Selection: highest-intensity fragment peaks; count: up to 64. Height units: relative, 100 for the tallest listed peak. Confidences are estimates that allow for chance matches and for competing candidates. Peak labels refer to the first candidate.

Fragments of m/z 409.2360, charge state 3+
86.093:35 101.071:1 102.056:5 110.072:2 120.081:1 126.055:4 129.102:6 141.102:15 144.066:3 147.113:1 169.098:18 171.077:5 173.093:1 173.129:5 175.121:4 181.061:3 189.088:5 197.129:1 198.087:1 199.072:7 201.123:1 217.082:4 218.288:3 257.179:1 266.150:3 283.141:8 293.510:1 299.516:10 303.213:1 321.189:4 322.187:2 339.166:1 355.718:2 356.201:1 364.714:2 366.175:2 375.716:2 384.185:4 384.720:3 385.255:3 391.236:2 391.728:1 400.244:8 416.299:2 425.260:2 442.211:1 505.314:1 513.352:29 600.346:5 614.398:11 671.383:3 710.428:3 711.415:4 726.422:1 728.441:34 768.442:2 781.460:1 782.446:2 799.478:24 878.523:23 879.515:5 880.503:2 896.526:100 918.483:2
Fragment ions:
147.113: y1+
303.213: y2+
416.299: y3+
513.352: y4+
257.179: y4++
614.398: y5+
728.441: y6+
799.478: y7+
400.244: y7++
896.526: y8+
299.516: y8+++
505.314: y9++
217.082: b2+
129.102: y1-H2O+
710.428: y6-H2O+
711.415: y6-NH3+
355.718: y6-H2O++
781.460: y7-H2O+
782.446: y7-NH3+
391.236: y7-H2O++
391.728: y7-NH3++
878.523: y8-H2O+
879.515: y8-NH3+
199.072: b2-H2O+
102.056: a1+
189.088: a2+
141.102: internal PA-CO
169.098: internal PA
173.129: internal SL-CO
201.123: internal SL
283.141: internal PAN
384.185: internal PANT
Proposed sequence: ESLPANTPLRK
Posterior probability: 99%
Chemical formula: C53H92N16O17
Calculated mass: 1224.6826 Da
Precursor mass error: +2.9 ppm
Intensity explained: 76%
Protein: Cell division cycle-associated protein 2 (CDCA2, Q69YH5)
Observed mass: 1224.686 Da
Order not fixed by the main ion series: E1-S2

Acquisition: The sample derives from Homo sapiens. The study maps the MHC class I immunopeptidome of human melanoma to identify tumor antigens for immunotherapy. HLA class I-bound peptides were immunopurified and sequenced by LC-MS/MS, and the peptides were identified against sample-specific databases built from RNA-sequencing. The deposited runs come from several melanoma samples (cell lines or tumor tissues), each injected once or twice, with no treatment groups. Sample conditions: extract: MHC class I immunoprecipitated peptides. The peptides were not produced by a protease digestion step. MS instrument: orbitrap.